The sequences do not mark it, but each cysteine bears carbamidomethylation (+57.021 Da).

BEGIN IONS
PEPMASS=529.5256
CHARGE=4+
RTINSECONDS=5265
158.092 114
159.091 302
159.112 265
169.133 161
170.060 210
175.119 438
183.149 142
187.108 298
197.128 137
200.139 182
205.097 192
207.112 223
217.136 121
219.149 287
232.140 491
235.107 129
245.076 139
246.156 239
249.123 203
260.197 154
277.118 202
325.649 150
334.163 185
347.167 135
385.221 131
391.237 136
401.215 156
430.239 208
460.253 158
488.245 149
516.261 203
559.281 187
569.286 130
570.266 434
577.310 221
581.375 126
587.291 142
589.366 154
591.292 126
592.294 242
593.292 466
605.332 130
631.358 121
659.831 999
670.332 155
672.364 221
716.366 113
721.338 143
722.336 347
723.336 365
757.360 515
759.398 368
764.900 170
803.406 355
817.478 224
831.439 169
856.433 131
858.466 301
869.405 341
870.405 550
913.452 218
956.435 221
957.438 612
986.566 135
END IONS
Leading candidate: WGTKNPIMLRDPEFGPTR
Certainty: 0.90
Formula: C95H147N27O26S
Precursor error: +0.1 ppm
Bonds covered: 7 of 17
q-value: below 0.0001
Source protein: Antifreeze protein, type I (SPO2988, Q5LP62)
Organism: Ruegeria pomeroyi
Fragment ions:
- y1-NH3+, 158.092
- Imm-W, 159.091
- y1+, 175.119
- y4-NH3++, 207.112
- b6-NH3++, 334.163
- int(LRD), 385.221
- int(GTKN), 401.215
- y4+, 430.239
- int(MLRD), 516.261
- b5-H2O+, 569.286
- b5-NH3+, 570.266
- y5+, 577.310
- b5+, 587.291
- y11++, 659.831
- y12++, 716.366
- y13++, 764.900
- y7+, 803.406

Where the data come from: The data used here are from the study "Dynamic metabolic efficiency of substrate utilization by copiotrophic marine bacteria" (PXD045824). Species listed for the study: Alteromonas macleodii and Ruegeria pomeroyi DSS-3. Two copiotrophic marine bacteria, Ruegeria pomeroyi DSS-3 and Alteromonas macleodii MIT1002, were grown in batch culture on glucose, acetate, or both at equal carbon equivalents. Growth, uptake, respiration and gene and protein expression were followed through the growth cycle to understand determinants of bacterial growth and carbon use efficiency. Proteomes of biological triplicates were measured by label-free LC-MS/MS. Experimental condition: strain: DSS-3; material: cells; medium: acetate. The peptides result from digestion with trypsin. MS/MS acquired on Orbitrap Fusion.